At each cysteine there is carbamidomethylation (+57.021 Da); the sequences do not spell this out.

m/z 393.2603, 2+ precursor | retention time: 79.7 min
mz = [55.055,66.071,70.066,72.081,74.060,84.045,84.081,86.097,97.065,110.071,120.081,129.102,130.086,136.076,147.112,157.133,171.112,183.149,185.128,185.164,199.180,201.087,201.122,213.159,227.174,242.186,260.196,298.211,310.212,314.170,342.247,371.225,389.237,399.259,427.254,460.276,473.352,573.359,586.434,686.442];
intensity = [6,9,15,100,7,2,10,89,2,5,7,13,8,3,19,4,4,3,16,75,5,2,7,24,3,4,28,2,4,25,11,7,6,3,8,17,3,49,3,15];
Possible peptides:
* VLLAELK | 99%
Modified residues: none
Elemental formula: C37H68N8O10
Theoretical neutral mass: 784.5058 Da
Error: +0.3 ppm
Observed mass: 784.506 Da
Fragment annotation: 147.112 (y1) | 260.196 (y2) | 389.237 (y3) | 460.276 (y4) | 573.359 (y5) | 686.442 (y6) | 213.159 (b2) | 129.102 (y1-H2O) | 130.086 (y1-NH3) | 242.186 (y2-H2O) | 371.225 (y3-H2O) | 185.164 (a2) | 157.133 (internal-LA-CO) | 185.128 (internal-LA) | 199.180 (internal-LL-CO) | 201.087 (internal-AE) | 227.174 (internal-LL) | 298.211 (internal-LLA) | 314.170 (internal-LAE) | 427.254 (internal-LLAE) | 72.081 (V immonium) | 84.045 (E-H2O immonium) | 84.081 (K-NH3 immonium) | 86.097 (L/I immonium)

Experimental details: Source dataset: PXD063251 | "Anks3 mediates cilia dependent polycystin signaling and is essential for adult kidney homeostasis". The sample originates from Mus musculus. The study asks how Anks3 mediates cilia-dependent polycystin signaling in the kidney. Anks3 was immunoprecipitated from primary kidney cell cultures of an inducible Pkd1 conditional mouse line, with (Pkd1 knockout) or without (wild type) in vitro doxycycline induction, three mice each. The Anks3 interactors and phosphorylation changes were compared by label-free proteomics. The sample: strain: Pkd1 flox/flox; Pax8rtTA; TetOCre; material: primary kidney cell culture; extract: anti-Anks3 immunoprecipitate, 75 kDa gel band. enzyme=trypsin. These spectra were measured on Q Exactive Plus.